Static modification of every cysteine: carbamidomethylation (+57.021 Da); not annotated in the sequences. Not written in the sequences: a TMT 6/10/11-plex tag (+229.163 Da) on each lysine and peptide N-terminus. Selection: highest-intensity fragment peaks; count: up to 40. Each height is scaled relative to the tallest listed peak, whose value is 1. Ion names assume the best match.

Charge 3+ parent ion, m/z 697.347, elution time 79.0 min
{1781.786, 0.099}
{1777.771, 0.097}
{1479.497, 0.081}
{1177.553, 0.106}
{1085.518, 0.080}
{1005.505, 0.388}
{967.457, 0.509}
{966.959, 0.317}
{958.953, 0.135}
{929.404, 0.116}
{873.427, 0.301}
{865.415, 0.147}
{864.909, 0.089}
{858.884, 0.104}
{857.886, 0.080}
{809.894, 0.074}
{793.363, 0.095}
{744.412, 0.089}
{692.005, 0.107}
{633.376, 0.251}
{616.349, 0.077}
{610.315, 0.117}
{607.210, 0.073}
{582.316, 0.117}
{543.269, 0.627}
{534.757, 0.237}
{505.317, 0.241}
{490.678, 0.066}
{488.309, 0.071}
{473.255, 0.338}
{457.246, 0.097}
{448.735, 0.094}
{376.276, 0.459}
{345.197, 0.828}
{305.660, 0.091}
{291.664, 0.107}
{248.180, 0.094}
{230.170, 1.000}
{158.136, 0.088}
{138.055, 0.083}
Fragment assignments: 376.276 is y(1) +K, 505.317 is y(2) +E, 633.376 is y(3) +Q, 1005.505 is y(6) +NEE, 1177.553 is y(8) +GD, 873.427 is y(12) 2+, 345.197 is b(1) +D, 473.255 is b(2) +Q, 610.315 is b(3) +H, 305.660 is b(3) 2+, 457.246 is b(5) 2+ +FR, 543.269 is b(7) 2+ +GD, 793.363 is b(11) 2+, 857.886 is b(12) 2+ +E, 616.349 is y(3)-NH3, 744.412 is y(4)-H2O, 864.909 is y(12)-NH3 2+, 448.735 is b(5)-NH3 2+, 534.757 is b(7)-NH3 2+, 582.316 is a(3), 230.170 is whole tag, 865.415 is y(12)-NH3 2+ M+1
Best match: DQHFRGDNEEQEK
Probability correct: 0.99
Formula: C82[13C]8H138N24[15N]2O31 | Intensity explained: 72% | Bonds covered: 8 of 12 | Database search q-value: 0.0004 | Organism: Homo sapiens | Order not fixed by the main ion series: F4-R5, G6-D7, N8-E10

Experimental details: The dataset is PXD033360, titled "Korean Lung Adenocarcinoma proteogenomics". The sample derives from Homo sapiens. Sample conditions: material: lung tissue; clinical group: never-smoker lung adenocarcinoma without EGFR or ALK alteration; extract: tryptic peptides, high-pH reversed-phase fraction, global proteome; fraction: 8. The enzyme used for digestion was trypsin. Fragmentation: HCD; instrument: Q Exactive.